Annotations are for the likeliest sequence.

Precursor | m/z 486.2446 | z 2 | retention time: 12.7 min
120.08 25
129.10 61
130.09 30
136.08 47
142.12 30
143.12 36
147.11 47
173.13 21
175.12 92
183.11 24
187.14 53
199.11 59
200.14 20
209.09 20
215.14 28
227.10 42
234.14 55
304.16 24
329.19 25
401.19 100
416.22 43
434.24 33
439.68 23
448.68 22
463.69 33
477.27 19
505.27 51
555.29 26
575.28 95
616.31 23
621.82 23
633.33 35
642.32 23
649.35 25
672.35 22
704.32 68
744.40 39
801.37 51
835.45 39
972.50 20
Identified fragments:
175.12 y1
555.29 y5
329.19 y3
183.11 b2-18
642.32 y6
173.13 a2
Likeliest peptide: LSESPEPGR
Probability correct: 0.90
Mods: none | Calculated monoisotopic mass: 970.4720 Da | Precursor error: +2.7 ppm | Matched intensity: 14% | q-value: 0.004 | Protein match: Nesprin-1 (SYNE1, Q8NF91) | Residues: 5986-5994 | Order taken from the database: L1-E3, P5-E6, P7-G8

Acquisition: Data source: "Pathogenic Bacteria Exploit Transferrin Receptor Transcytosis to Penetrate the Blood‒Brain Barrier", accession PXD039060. Biological source: Homo sapiens. Experimental condition: strain: HBMEC (human brain microvascular endothelial cells). For digestion, trypsin was used. Fragment spectra were generated by HCD and measured on Q Exactive HF.